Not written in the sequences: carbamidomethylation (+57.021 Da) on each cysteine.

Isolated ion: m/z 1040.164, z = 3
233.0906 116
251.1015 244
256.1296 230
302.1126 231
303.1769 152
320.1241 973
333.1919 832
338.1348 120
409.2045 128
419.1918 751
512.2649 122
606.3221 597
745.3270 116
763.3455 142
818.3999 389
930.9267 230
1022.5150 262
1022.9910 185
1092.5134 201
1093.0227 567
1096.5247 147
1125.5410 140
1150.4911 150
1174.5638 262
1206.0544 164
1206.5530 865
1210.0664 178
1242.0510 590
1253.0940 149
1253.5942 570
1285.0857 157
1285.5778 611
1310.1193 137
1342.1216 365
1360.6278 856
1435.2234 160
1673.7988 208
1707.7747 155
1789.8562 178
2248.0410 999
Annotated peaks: 233.0906 [b2-H2O]; 251.1015 [b2]; 320.1241 [b3-H2O]; 333.1919 [y2]; 338.1348 [b3]; 419.1918 [b4-H2O]; 606.3221 [y5]; 818.3999 [y7]; 1022.5150 [y18++]; 1206.0544 [y21++]; 1253.0940 [y23-CH4SO++]; 1285.0857 [y23++]; 1360.6278 [y11]; 1673.7988 [y14]; 2248.0410 [y20]
Candidate sequences:
  YSSVLSAYGM(ox)ALADVVDERQEPDSSVWK: 90%
Modifications: oxidation on M10
Elemental formula: C136H208N34O48S
Theoretical neutral mass: 3117.4601 Da
Intensity explained: 50%
Cleavages seen: 11 of 27
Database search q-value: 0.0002
Protein: 5-oxoprolinase (SMACR_03136, A0A8S8ZXX1)
Precursor neutral mass: 3117.470 Da

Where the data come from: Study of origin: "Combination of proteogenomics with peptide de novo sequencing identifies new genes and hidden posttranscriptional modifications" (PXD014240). The sample comes from Sordaria macrospora. Conditions of this sample: strain: R19027 (wild type); genotype: wild type; genome: PRJNA391581; material: mycelium; time: 7 days; medium: BMM liquid medium; method: trypsin digestion, pH 8. The sample was digested using trypsin.